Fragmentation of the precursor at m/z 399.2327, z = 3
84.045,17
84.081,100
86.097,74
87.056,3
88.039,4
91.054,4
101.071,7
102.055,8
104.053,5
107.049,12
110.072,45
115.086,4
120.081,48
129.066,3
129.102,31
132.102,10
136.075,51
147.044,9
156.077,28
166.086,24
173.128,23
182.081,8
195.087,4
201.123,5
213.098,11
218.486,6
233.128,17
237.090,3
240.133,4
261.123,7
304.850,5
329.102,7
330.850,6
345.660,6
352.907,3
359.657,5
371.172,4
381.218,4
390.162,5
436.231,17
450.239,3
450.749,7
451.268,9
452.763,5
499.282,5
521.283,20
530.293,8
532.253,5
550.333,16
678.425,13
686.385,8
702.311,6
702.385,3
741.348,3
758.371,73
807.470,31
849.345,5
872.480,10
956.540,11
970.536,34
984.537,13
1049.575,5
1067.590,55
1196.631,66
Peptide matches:
  KPYEKVRIY, high, 99%
Elemental formula: C57H90N14O14
Calculated mass: 1194.6761 Da
Matched intensity: 40%
Backbone bonds with an ion: 7 of 8
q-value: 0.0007
Protein match: Krev interaction trapped protein 1 (KRIT1, O00522)
Organism: Homo sapiens
Observed mass: 1194.676 Da
Order taken from the database: R7-I8
Annotation: y1 (182.081), y3 (451.268), y4 (550.333), y5 (678.425), y6 (807.470), y7 (970.536), y8 (1067.590), y8-H2O (1049.575), imm(E-H2O) (84.045), imm(K-NH3) (84.081), imm(L/I) (86.097), imm(E) (102.055), imm(Y) (136.075)

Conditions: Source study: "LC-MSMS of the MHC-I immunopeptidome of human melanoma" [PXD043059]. Derived from Homo sapiens. Sample conditions: extract: MHC class I immunoprecipitated peptides. Note that the peptides were measured with no protease digestion. The experiment used orbitrap as its mass spectrometer.